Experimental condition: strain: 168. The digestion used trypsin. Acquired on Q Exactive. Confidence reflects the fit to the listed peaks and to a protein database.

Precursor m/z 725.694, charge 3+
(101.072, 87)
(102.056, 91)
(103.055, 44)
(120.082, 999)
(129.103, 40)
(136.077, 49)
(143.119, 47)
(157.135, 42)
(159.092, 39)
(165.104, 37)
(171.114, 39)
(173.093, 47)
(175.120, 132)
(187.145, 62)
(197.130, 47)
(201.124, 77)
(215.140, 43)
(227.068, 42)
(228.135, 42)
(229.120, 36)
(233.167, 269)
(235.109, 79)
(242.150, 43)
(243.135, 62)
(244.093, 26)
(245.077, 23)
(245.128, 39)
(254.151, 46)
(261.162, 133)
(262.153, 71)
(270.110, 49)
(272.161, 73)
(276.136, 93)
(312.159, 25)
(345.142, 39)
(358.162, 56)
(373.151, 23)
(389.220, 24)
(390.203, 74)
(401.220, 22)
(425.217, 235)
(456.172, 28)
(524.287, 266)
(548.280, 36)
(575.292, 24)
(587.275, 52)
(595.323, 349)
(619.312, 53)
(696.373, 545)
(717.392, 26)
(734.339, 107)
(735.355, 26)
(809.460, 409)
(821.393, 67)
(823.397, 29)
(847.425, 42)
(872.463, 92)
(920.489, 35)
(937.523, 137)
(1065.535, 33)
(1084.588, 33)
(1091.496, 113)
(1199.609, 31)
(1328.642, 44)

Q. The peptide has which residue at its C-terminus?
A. Arginine, symbol R.

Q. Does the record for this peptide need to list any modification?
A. No, none.

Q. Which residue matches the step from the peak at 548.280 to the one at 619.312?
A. The gap is 71.032, which matches alanine (A), residue mass 71.037.

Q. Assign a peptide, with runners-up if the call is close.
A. FLESAADIEDFQLTAVYSR
Estimated confidence: 99%

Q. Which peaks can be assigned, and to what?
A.
101.072 → imm(Q)
102.056 → imm(E)
120.082 → imm(F)
136.077 → imm(Y)
143.119 → AV-CO internal
171.114 → AV internal
173.093 → TA internal
175.120 → y1
187.145 → LT-CO internal
197.130 → LT-H2O internal
201.124 → DI-CO internal
215.140 → LT internal
227.068 → ED-H2O internal
229.120 → DI internal
233.167 → a2
242.150 → QL internal
243.135 → LE internal
245.077 → ED internal
245.128 → y2-NH3
254.151 → TAV-H2O internal
261.162 → b2
262.153 → y2
272.161 → TAV internal
276.136 → FQ internal
345.142 → SAAD internal
358.162 → DIE internal
389.220 → FQL internal
390.203 → b3
425.217 → y3
524.287 → y4
548.280 → b5
595.323 → y5
619.312 → b6
696.373 → y6
734.339 → b7
809.460 → y7
847.425 → b8
920.489 → y8-NH3
937.523 → y8
1084.588 → y9
1091.496 → b10
1199.609 → y10

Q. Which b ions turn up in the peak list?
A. b2, b3, b5, b6, b7, b8 and b10.